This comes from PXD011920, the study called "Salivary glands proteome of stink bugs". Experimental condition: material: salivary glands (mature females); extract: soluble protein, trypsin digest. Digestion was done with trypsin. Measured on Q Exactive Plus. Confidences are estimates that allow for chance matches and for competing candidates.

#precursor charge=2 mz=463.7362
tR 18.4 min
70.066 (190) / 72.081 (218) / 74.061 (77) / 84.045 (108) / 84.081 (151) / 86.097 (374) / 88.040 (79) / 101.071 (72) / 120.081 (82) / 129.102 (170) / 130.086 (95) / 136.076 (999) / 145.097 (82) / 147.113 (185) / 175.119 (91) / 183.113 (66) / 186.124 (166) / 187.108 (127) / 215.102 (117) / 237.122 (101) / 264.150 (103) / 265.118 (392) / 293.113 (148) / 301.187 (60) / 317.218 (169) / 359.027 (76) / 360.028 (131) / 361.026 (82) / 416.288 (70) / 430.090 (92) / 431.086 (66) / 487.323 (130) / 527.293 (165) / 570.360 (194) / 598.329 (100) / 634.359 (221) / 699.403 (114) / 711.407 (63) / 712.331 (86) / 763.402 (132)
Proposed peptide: YEM(ox)AVGLK
Reliability: 99%
Mods: oxidation on M3 | Calculated mass: 925.4579 Da | Matched intensity: 63% | Bond coverage: 6 of 7 | Neutral mass: 925.458 Da | Stretches of unproven order: G6-L7
Annotation:
* 147.113 = y1 +K
* 317.218 = y3 +GL
* 416.288 = y4 +V
* 487.323 = y5 +A
* 634.359 = y6 +M(ox)
* 763.402 = y7 +E
* 293.113 = b2 +YE
* 129.102 = y1-18
* 130.086 = y1-17
* 570.360 = y6-64
* 699.403 = y7-64
* 265.118 = a2
* 72.081 = imm V
* 84.045 = imm E-18
* 84.081 = imm K-17
* 86.097 = imm L/I
* 136.076 = imm Y